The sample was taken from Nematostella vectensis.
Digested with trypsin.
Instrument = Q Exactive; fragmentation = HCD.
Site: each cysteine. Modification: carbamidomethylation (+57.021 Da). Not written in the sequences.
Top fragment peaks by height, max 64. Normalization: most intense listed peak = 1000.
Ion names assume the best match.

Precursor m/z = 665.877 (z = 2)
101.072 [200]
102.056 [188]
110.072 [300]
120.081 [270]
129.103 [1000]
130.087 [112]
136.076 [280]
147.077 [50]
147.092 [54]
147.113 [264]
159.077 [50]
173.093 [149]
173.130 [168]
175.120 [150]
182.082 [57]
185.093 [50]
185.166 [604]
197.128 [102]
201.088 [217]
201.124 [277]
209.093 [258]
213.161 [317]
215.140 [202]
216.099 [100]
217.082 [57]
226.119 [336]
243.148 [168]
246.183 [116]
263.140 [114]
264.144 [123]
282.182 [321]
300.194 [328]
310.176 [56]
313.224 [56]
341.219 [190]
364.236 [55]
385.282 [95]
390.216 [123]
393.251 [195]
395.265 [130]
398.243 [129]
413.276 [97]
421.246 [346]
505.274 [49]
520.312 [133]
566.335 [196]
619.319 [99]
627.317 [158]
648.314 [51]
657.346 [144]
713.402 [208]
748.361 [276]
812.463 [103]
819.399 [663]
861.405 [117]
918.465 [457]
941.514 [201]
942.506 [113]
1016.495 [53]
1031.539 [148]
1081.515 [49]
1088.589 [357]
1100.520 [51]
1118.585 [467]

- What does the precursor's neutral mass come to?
  Taking the proton mass 1.00728 off the m/z and then multiplying by 2 gives 1329.739 Da.

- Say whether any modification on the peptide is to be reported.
  None.

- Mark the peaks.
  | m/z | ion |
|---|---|
| 819.399 | y8 |
| 185.166 | a2 |
| 1118.585 | y11 |
| 918.465 | y9 |
| 300.194 | b3 |
| 282.182 | b3-18 |
| 213.161 | b2 |
| 748.361 | y7 |
| 102.056 | Imm-E |
| 175.120 | y1 |
| 395.265 | b4-18 |
| 619.319 | y6 |
| 413.276 | b4 |
| 385.282 | a4 |
| 505.274 | y5 |

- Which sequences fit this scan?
  VISLVAENASTAR, probability 99%

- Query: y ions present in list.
  y1, y5, y6, y7, y8, y9 and y11.